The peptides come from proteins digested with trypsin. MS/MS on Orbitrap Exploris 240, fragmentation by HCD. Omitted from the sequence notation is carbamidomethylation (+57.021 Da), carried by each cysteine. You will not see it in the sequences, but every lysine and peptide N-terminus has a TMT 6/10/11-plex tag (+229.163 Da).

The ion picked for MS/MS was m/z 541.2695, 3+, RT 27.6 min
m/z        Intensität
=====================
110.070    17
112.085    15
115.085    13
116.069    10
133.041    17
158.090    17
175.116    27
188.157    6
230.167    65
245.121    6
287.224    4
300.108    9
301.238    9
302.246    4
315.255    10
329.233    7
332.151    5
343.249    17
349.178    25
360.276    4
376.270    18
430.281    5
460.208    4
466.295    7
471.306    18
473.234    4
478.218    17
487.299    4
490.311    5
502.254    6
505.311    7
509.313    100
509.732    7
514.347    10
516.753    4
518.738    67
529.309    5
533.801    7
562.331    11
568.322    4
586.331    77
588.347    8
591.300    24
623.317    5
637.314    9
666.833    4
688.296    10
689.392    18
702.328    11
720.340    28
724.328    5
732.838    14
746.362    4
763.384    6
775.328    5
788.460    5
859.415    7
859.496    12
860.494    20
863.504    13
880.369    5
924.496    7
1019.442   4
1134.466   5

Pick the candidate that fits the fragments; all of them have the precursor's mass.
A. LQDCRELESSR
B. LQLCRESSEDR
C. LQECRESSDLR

Answer: A
b and y ion matches: 11 for A, 4 for B and 3 for C.

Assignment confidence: very strong
Labelled peaks: 175.116: y1, 349.178: y3, 478.218: y4, 591.300: y5, 720.340: y6, 518.738: y8^2, 343.249: b1, 471.306: b2, 586.331: b3, 746.362: b4, 637.314: b8^2, 158.090: y1-17, 245.121: y2-17, 332.151: y3-17, 460.208: y4-18, 702.328: y6-18, 859.415: y7-17, 1019.442: y8-17, 509.732: y8-18^2, 1134.466: y9-17, 568.322: b3-18, 315.255: a1, 112.085: immonium R-17, 133.041: immonium C(cam), 230.167: whole tag